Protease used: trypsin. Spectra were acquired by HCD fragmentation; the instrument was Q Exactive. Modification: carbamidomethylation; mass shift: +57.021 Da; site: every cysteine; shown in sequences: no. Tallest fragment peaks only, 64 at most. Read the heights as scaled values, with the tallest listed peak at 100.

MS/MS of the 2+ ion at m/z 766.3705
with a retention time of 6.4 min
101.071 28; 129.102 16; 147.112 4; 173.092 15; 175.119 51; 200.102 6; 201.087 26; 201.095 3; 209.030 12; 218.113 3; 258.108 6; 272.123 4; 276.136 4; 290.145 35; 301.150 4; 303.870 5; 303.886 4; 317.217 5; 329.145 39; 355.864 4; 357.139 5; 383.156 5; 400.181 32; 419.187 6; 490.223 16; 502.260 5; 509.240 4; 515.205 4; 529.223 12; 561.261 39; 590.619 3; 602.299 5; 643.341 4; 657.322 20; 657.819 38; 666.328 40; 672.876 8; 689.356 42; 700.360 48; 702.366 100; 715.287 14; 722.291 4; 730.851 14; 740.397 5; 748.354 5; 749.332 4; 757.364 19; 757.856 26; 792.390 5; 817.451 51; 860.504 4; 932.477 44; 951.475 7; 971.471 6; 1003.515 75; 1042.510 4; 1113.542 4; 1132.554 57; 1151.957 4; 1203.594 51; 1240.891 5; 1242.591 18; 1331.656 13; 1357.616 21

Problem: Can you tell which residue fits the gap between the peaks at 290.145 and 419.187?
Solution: Subtraction gives 129.042, which matches the residue mass of glutamate (E) (129.043).

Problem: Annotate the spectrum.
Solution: 175.119 y1 | 290.145 y2 | 419.187 y3 | 490.223 y4 | 561.261 y5 | 689.356 y6 | 817.451 y7 | 932.477 y8 | 1003.515 y9 | 502.260 y9^2 | 1132.554 y10 | 1203.594 y11 | 602.299 y11^2 | 1331.656 y12 | 666.328 y12^2 | 730.851 y13^2 | 201.087 b2 | 329.145 b3 | 400.181 b4 | 529.223 b5 | 715.287 b7 | 971.471 b9 | 1042.510 b10 | 1113.542 b11 | 1242.591 b12 | 1357.616 b13 | 657.322 y12-H2O^2 | 657.819 y12-NH3^2 | 383.156 b4-NH3 | 173.092 a2 | 301.150 a3 | 757.364 p-H2O^2 | 757.856 p-NH3^2 | 200.102 QA internal | 258.108 EQ internal | 272.123 AEA internal | 101.071 Imm-Q

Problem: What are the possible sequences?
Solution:
- AEQAEADKKAAEDR | 99%

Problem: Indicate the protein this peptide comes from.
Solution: Tropomyosin alpha-1 chain (TPM1, P09493), residues 22 to 35.

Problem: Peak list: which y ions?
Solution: y1, y2, y3, y4, y5, y6, y7, y8, y9, y10, y11, y12 and y13.

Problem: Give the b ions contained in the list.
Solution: b2, b3, b4, b5, b7, b9, b10, b11, b12 and b13.